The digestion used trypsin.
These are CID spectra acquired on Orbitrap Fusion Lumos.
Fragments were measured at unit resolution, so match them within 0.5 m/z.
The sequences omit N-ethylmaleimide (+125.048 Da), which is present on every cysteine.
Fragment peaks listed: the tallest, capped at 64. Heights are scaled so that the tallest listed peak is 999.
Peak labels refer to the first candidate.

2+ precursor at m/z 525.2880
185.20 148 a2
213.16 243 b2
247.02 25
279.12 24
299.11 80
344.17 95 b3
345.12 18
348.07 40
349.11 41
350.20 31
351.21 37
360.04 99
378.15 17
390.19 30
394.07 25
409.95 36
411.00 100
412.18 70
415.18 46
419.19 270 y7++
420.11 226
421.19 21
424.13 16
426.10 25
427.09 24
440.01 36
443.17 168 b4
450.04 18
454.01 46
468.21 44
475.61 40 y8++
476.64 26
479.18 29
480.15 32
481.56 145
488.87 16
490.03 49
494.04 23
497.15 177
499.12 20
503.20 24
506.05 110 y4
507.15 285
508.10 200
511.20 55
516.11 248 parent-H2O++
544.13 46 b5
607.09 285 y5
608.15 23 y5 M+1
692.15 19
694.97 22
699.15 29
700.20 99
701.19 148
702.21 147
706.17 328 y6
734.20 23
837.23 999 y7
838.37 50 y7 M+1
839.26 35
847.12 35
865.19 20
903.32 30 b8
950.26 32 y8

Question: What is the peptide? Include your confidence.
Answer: VLMVTPFDK (almost certain)

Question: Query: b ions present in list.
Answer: b2, b3, b4, b5 and b8.

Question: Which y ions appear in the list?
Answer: y4, y5, y6, y7 and y8.

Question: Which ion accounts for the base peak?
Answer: The ion y7 gives the peak at m/z 837.23; it corresponds to the last 7 residues (MVTPFDK), charge 1+.